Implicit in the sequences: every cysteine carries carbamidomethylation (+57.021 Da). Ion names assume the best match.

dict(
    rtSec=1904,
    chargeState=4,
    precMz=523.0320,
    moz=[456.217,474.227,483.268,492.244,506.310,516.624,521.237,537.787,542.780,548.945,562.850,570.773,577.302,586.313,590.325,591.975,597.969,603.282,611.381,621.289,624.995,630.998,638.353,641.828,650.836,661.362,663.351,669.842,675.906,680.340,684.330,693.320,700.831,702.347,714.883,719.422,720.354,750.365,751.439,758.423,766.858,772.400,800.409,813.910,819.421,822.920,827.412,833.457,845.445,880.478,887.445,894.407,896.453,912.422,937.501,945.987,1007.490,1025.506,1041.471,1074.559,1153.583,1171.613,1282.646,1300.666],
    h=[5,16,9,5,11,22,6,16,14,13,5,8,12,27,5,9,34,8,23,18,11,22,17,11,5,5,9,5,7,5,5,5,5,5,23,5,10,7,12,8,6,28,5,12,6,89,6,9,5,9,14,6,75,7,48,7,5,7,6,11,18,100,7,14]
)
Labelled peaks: 638.353 [y5], 751.439 [y6 +I], 880.478 [y7 +E], 937.501 [y8 +G], 1074.559 [y9 +H], 537.787 [y9²⁺], 1171.613 [y10 +P], 586.313 [y10²⁺], 1300.666 [y11 +E], 650.836 [y11²⁺], 714.883 [y12²⁺ +K], 772.400 [y13²⁺ +D], 822.920 [y14²⁺ +T], 548.945 [y14³⁺], 896.453 [y15²⁺ +F], 597.969 [y15³⁺], 945.987 [y16²⁺ +V], 630.998 [y16³⁺], 661.362 [b6], 669.842 [b12²⁺], 577.302 [y10-H2O²⁺], 1282.646 [y11-H2O], 641.828 [y11-H2O²⁺], 813.910 [y14-H2O²⁺], 887.445 [y15-H2O²⁺]
Possible peptides:
- VVVFTDKEPHGEIYTNLK | 99%
Mods: none | Elemental formula: C96H149N23O29 | Mass error: +4.7 ppm | Explained intensity: 65% | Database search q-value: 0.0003 | Source protein: Protein TIC 214 (TIC214, P56785) | Residues: 640-657 | Protein's organism: Arabidopsis thaliana | Measured neutral mass: 2088.099 Da | Order not fixed by the main ion series: Y14-K18

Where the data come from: Source species: Arabidopsis thaliana. Experimental condition: strain: Col-0; time: 2.5 weeks growth; medium: soil, 16 hour photoperiod. The proteins underwent trypsin digestion. Acquisition instrument: Q Exactive.